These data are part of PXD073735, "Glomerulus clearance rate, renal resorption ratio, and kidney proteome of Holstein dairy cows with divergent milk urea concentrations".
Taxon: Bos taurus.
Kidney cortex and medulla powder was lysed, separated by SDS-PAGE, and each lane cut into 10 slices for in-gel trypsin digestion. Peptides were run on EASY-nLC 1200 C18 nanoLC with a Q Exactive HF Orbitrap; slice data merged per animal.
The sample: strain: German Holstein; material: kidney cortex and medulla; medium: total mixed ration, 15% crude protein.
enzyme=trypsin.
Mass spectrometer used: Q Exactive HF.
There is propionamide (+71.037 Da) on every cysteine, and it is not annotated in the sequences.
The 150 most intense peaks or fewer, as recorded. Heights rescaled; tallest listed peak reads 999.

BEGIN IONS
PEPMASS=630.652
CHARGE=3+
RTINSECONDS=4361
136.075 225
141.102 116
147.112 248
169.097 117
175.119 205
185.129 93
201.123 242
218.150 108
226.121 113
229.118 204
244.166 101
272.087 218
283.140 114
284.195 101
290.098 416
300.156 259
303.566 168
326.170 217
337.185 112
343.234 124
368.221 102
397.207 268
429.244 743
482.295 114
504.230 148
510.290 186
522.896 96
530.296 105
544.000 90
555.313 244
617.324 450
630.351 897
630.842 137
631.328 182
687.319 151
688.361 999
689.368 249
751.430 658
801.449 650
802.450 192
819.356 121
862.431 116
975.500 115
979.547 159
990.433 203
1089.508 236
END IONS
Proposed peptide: SSDLTSDLGNVLASTPNAK [0.99]
Mods: none; Chemical formula: C78H132N22O32; Matched intensity: 54%; Measured neutral mass: 1888.934 Da; Residues the ladder does not order: S1-D3, L4-T5, S6-N10, P16-N17
Fragment assignments:
- y1, 147.112
- int. LA, 185.129
- y2-17, 201.123
- y2, 218.150
- int. DL, 229.118
- b3-18, 272.087
- int. PNA, 283.140
- int. VLA, 284.195
- b3, 290.098
- y6-18^2, 300.156
- y4, 429.244
- b5, 504.230
- y5, 530.296
- y6, 617.324
- y7, 688.361
- y7 13C, 689.368
- y8, 801.449
- y8 13C, 802.450
- b10, 990.433
- b11, 1089.508